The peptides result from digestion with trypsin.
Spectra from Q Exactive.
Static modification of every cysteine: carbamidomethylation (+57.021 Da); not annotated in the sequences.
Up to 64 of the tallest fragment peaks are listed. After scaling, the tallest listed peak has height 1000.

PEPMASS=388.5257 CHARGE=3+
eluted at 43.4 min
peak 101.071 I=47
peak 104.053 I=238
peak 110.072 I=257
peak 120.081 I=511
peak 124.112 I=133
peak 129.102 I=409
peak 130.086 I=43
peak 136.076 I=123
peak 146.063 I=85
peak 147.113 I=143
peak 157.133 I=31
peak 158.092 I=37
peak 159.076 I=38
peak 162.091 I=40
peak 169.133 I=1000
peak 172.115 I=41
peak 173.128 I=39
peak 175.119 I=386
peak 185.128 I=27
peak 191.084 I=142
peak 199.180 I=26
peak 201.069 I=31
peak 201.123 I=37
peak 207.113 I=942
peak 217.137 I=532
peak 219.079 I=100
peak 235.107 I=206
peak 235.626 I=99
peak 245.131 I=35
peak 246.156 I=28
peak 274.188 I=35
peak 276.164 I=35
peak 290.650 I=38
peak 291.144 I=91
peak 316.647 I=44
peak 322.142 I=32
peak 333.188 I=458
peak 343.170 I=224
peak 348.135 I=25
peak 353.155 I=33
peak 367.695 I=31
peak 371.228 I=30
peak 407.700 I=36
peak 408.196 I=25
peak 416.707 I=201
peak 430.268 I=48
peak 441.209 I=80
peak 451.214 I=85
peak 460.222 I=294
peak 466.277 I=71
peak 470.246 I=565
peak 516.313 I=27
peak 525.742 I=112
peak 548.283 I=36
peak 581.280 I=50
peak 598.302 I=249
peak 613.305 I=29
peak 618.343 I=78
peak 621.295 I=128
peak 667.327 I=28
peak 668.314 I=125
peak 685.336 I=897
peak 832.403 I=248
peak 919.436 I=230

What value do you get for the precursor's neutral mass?
It comes to 1162.555 Da, via (m/z − 1.00728) × 3.

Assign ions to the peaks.
175.119 y1, 276.164 y2, 333.188 y3, 470.246 y4, 235.626 y4 2+, 598.302 y5, 685.336 y6, 343.170 y6 2+, 832.403 y7, 416.707 y7 2+, 919.436 y8, 460.222 y8 2+, 525.742 y9 2+, 245.131 b2, 158.092 y1-NH3, 581.280 y5-NH3, 290.650 y5-H2O 2+, 291.144 y5-NH3 2+, 667.327 y6-H2O, 668.314 y6-NH3, 407.700 y7-H2O 2+, 408.196 y7-NH3 2+, 451.214 y8-H2O 2+, 217.137 a2, 159.076 int. GT, 191.084 int. MS-CO, 201.069 int. MS-H2O, 207.113 int. SF-CO, 219.079 int. MS, 235.107 int. SF, 322.142 int. SFS, 353.155 int. SQH, 101.071 immonium Q, 104.053 immonium M, 110.072 immonium H, 120.081 immonium F

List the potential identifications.
IMSFSQHGTR (firm, 99%)

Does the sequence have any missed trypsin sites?
No missed sites.

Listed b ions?
b2.